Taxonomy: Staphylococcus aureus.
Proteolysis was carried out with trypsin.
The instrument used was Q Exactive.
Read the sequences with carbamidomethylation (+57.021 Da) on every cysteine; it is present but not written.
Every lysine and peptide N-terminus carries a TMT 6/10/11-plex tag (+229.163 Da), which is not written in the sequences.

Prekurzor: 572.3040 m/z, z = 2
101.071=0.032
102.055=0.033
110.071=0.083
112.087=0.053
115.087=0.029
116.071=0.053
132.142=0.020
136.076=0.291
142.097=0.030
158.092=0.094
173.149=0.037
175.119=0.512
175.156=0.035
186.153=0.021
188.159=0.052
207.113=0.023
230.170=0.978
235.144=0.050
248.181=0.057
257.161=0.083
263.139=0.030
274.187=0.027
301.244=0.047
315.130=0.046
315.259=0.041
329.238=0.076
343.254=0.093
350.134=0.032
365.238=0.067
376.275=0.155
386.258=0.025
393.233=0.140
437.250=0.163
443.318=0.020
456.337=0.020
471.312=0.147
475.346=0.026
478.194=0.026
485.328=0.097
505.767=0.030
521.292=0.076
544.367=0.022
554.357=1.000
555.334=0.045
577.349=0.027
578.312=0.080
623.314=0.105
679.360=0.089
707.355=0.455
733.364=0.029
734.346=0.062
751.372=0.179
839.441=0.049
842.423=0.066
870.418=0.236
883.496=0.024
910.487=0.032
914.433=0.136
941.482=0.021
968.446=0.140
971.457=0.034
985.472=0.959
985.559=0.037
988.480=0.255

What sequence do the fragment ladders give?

Precursor: m/z 572.3040; charge: 2+; neutral mass: 1142.593 Da.

For the y series, read from the C-terminus and start from water plus a proton (19.018):
y1 175.119: +156.101 = R
y2 274.187: +99.068 = V
y3 437.250: +163.063 = Y
y? 623.314: +186.064 = a gap (could be W, or A + D, or E + G, in either order)
y? 751.372: +128.058 = Q
Intact peptide (MH+) less the final y ion: 392.23 = Y with the terminal +229.16

Reading from the N-terminal end, the b series starts at a proton (1.007):
b1 393.233: +392.226 = Y with the terminal +229.16
b2 521.292: +128.059 = Q
b3 578.312: +57.020 = G
b4 707.355: +129.043 = E
b5 870.418: +163.063 = Y
Between the last b ion and the whole peptide (MH+ - H2O): 255.17 = a gap (could be R + V, in either order)

matched_peptide = YQGEYVR; calculated_mass = 1142.592 Da.

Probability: 0.99
Identified fragments: 175.12 [y1+] | 274.19 [y2+] | 437.25 [y3+] | 623.31 [y5+] | 751.37 [y6+] | 393.23 [b1+] | 521.29 [b2+] | 578.31 [b3+] | 707.36 [b4+] | 870.42 [b5+] | 158.09 [y1-NH3+] | 257.16 [y2-NH3+] | 733.36 [y6-H2O+] | 734.35 [y6-NH3+] | 365.24 [a1+] | 679.36 [a4+] | 842.42 [a5+] | 315.13 [internal QGE] | 350.13 [internal GEY] | 478.19 [internal QGEY] | 101.07 [Imm-Q] | 102.06 [Imm-E] | 112.09 [Imm-R-NH3] | 136.08 [Imm-Y] | 230.17 [whole tag]